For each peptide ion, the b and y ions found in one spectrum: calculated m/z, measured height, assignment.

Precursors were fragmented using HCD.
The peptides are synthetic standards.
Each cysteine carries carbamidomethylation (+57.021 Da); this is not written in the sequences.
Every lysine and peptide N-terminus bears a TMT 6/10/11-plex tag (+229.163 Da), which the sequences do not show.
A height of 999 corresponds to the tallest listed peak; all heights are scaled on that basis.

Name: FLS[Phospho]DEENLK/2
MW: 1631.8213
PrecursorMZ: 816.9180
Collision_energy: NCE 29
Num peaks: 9
376.276 999 y1
377.239 599 b1
489.360 320 y2
490.323 500 b2
603.403 310 y3
732.445 270 y4
861.488 549 y5
976.515 470 y6
1143.513 160 y7

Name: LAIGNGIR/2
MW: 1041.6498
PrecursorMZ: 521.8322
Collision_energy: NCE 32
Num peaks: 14
175.119 999 y1
288.203 30 y2
343.254 539 b1
345.224 40 y3
414.291 440 b2
459.267 40 y4
516.289 270 y5
527.375 400 b3
584.397 200 b4
629.373 310 y6
698.440 200 b5
700.410 889 y7
755.461 929 b6
868.545 460 b7

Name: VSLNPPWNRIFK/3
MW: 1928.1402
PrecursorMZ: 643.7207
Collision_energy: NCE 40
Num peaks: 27
329.239 280 b1
376.276 200 y1
396.768 30 y4²⁺
416.271 310 b2
453.790 20 y5²⁺
523.344 310 y2
529.355 280 b3
546.829 10 y6²⁺
595.356 50 y7²⁺
636.428 190 y3
643.398 999 b4
643.882 380 y8²⁺
647.367 70 b9²⁺
700.904 100 y9²⁺
703.909 20 b10²⁺
740.450 40 b5
757.446 60 y10²⁺
777.443 10 b11²⁺
800.962 210 y11²⁺
906.572 20 y5
1023.582 10 b7
1092.652 20 y6
1137.625 20 b8
1189.704 90 y7
1286.757 190 y8
1400.800 50 y9
1600.916 30 y11

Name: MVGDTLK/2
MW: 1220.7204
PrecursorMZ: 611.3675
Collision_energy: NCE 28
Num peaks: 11
361.211 549 b1
376.276 300 y1
460.279 380 b2
489.360 60 y2
517.301 60 b3
590.407 999 y3
632.328 899 b4
733.375 90 b5
762.456 410 y5
846.459 110 b6
861.524 420 y6

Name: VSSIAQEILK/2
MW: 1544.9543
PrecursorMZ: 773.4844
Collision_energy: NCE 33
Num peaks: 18
329.239 909 b1
376.276 999 y1
416.271 320 b2
489.360 599 y2
503.303 410 b3
602.444 400 y3
616.387 519 b4
687.424 370 b5
731.486 260 y4
815.482 230 b6
859.545 230 y5
930.582 400 y6
944.525 320 b7
1043.666 90 y7
1057.609 230 b8
1130.698 90 y8
1170.693 160 b9
1217.730 310 y9